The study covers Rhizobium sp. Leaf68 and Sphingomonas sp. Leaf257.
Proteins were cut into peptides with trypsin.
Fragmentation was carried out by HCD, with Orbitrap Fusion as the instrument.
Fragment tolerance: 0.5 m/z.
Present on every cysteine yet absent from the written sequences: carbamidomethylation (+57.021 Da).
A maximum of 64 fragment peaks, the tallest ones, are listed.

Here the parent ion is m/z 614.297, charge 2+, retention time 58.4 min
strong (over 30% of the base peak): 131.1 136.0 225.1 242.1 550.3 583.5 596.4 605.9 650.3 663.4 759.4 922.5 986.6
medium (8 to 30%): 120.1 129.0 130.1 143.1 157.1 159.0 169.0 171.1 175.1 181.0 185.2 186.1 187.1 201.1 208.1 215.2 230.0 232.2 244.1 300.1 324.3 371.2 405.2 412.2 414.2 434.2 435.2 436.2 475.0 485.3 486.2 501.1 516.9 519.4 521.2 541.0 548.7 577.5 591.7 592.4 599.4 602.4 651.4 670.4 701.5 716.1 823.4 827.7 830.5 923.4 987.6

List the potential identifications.
1. LQYCIDLM[+15.9949]R (99%)

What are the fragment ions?
136.0 [imm Y] | 157.1 [y1-H2O] | 175.1 [y1] | 225.1 [b2-NH3] | 242.1 [b2] | 405.2 [b3] | 412.2 [y6++] | 435.2 [y3] | 550.3 [y4] | 663.4 [y5] | 823.4 [y6] | 986.6 [y7] | 987.6 [y7 isotope]

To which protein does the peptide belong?
phosphoserine transaminase (HKX05_09055, A0A7Y7QUD0, Sphingomonas sanguinis), residues 59 to 67; number of other genes with the same peptide: 5.

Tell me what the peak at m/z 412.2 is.
m/z 412.2 is due to y6++, that is, the last 6 residues (CIDLMR), charge 2+.

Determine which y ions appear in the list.
y1, y3, y4, y5, y6 and y7.

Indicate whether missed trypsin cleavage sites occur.
No, none.